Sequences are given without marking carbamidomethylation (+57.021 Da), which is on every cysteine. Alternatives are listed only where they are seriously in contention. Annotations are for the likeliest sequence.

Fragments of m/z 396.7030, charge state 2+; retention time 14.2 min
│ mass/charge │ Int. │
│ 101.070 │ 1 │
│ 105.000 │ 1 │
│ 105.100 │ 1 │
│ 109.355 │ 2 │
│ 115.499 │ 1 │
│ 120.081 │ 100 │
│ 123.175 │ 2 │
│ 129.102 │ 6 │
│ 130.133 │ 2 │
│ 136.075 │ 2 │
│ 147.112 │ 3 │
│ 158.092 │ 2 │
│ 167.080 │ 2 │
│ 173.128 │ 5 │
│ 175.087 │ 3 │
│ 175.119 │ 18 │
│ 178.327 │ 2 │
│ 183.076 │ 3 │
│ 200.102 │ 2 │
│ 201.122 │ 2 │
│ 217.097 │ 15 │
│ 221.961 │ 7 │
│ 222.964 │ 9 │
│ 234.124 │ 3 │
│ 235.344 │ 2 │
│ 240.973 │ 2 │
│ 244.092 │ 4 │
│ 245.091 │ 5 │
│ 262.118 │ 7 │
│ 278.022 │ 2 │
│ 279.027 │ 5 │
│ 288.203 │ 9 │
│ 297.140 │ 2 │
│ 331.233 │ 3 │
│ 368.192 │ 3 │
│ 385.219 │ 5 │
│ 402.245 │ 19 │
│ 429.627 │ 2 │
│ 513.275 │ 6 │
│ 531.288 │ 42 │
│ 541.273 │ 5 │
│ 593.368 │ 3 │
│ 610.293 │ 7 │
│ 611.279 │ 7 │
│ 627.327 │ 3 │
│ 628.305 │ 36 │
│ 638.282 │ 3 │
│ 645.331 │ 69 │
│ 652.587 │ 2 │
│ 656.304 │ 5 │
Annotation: {"y1+": 175.119, "y5+": 531.288, "y6+": 645.331, "b2+": 262.118, "y1-NH3+": 158.092, "y5-H2O+": 513.275, "y6-H2O+": 627.327, "y6-NH3+": 628.305, "b2-NH3+": 245.091, "a2+": 234.124, "immonium F": 120.081}
Rank 1: FNSAPTR
Reliability: 0.70
Observed mass: 791.391 Da

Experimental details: Organism of origin: Homo sapiens. Sample conditions: strain: HEK293T; material: cell lysate immunoprecipitate; genotype: Flag-DCLK1 overexpression; extract: co-immunoprecipitation. Proteins were proteolysed with trypsin. Fragmentation by HCD; spectra measured on Q Exactive Plus.